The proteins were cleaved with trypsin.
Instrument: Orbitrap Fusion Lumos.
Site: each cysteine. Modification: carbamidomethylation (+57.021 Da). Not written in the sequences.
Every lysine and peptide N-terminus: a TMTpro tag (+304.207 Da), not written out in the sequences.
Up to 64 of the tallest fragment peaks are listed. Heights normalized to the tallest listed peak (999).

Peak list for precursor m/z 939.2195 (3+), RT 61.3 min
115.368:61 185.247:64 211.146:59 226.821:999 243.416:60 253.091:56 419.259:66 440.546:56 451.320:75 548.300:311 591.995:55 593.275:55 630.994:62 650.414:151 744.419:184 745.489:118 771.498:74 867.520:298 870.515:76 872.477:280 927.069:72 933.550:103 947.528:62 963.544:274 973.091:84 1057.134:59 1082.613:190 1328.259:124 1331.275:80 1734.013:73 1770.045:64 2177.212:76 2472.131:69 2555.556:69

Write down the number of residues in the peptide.
The peptide is 17 residues long.

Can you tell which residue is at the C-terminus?
It is lysine (K).

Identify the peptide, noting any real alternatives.
NEPVQPIPQKLPTDAQK (0.99)

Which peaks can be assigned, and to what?
419.259: b1, 451.320: y1, 548.300: b2, 650.414: y3, 744.419: b4, 771.498: int. IPQK, 867.520: y10^2, 870.515: b10^2, 872.477: b5, 927.069: b11^2, 933.550: precursor-17^3, 963.544: y6, 1082.613: b7

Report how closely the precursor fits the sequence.
m/z calculated: 939.2214. Resulting error: -2.1 ppm.

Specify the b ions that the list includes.
b1, b2, b4, b5, b7, b10 and b11.

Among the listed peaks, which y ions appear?
y1, y3, y6 and y10.